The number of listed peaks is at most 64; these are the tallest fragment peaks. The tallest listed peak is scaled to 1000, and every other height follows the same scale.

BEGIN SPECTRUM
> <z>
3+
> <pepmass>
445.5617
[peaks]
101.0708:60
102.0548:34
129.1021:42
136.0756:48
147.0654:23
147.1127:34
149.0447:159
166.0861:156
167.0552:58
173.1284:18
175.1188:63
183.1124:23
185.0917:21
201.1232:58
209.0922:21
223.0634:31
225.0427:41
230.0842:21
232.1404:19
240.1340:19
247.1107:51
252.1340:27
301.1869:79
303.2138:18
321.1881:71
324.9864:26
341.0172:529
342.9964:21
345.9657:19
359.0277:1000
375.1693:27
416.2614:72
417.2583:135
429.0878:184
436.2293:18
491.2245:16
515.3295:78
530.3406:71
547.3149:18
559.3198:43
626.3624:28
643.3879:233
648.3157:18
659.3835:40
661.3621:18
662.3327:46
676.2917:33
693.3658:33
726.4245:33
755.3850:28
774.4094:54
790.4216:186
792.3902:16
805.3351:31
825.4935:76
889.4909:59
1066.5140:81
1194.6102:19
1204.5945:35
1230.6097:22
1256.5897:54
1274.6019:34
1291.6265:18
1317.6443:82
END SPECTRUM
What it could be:
1) (+26.02)-NKYEDEINKR, probability 0.40
2) anything else, probability 0.60
Ion assignments:
102.05  imm(E)
136.08  imm(Y)
175.12  y(1)+
252.13  b(2)-NH3+
303.21  y(2)+
321.19  y(5)-H2O++
417.26  y(3)+
530.34  y(4)+
659.38  y(5)+
676.29  b(5)+
774.41  y(6)+
805.34  b(6)+
1066.51  y(8)+
1194.61  y(9)+

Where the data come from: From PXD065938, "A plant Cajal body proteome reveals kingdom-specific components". Taxon: Nicotiana benthamiana. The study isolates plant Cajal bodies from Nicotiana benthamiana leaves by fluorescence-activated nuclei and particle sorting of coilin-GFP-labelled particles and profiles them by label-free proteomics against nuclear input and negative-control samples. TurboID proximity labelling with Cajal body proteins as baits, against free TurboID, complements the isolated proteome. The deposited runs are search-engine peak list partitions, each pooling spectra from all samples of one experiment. Recorded for this sample: material: leaf nuclear fractions and isolated Cajal bodies; extract: fluorescence-activated sorted nuclei and particles, crosslink reversed; method: label-free, Orbitrap Exploris 480, top20 HCD; pooled peak list. The peptides result from digestion with trypsin. Fragments with a clear isotope pattern were recalculated as singly charged ions.